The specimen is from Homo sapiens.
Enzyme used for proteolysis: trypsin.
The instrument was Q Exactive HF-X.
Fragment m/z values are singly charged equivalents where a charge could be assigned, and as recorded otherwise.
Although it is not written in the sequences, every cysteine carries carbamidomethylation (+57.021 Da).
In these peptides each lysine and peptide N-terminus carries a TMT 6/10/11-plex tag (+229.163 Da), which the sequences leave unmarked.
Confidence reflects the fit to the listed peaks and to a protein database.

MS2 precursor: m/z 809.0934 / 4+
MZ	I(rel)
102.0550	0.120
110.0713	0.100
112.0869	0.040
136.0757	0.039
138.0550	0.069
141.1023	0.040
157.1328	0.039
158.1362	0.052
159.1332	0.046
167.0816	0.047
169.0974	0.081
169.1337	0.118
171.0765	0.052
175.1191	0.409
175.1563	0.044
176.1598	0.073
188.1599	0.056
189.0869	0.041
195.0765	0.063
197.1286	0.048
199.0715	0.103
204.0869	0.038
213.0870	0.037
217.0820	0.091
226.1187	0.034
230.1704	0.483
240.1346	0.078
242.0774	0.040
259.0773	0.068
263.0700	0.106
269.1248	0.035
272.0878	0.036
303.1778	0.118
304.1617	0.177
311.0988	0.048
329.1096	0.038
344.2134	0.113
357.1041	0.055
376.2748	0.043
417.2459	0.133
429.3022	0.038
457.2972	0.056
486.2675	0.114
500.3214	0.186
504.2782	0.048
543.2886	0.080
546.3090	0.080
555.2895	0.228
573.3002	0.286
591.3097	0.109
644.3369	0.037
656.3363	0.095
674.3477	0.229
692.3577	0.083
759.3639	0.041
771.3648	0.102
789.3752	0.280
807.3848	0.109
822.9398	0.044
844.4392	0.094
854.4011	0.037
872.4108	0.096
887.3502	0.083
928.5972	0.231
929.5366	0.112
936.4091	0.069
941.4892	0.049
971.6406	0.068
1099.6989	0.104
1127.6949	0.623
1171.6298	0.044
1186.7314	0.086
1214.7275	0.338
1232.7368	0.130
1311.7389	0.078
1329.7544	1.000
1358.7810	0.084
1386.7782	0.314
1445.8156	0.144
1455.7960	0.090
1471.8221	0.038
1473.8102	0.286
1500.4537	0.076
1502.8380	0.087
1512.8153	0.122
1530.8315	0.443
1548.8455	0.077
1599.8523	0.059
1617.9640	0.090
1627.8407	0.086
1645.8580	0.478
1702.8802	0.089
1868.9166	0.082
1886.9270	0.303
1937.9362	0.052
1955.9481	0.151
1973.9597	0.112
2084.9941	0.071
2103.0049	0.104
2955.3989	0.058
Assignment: NINKAQSN(+0.98)GS(+79.97)GNGS(+79.97)DSEM(+15.99)DTSSLER
Confidence in the match: 90%
PTMs: deamidation on N8, phosphorylation on S10, phosphorylation on S14 and oxidation on M18 | Calculated monoisotopic mass: 3232.3634 Da | Error: -5.8 ppm | Intensity explained: 53% | Backbone bonds with an ion: 15 of 24 | Source protein: Rho GTPase-activating protein 35 (ARHGAP35, Q9NRY4) | Protein positions: 1121-1145
Explained peaks:
- 102.0550: E immonium
- 112.0869: R-NH3 immonium
- 171.0765: internal TS-H2O
- 175.1191: y1
- 189.0869: internal TS
- 199.0715: internal SE-H2O
- 217.0820: internal SE
- 230.1704: whole tag
- 263.0700: internal M(+15.99)D
- 304.1617: y2
- 344.2134: b1
- 417.2459: y3
- 429.3022: a2
- 457.2972: b2
- 486.2675: y4-H2O
- 500.3214: b5++
- 504.2782: y4
- 573.3002: y5-H2O
- 591.3097: y5
- 674.3477: y6-H2O
- 692.3577: y6
- 789.3752: y7-H2O
- 807.3848: y7
- 928.5972: b4
- 936.4091: y8-H2O
- 1099.6989: a6
- 1127.6949: b6
- 1186.7314: a7
- 1214.7275: b7
- 1311.7389: b8-H2O
- 1329.7544: b8
- 1358.7810: a9
- 1386.7782: b9
- 1455.7960: b10-H3PO4
- 1512.8153: b11-H3PO4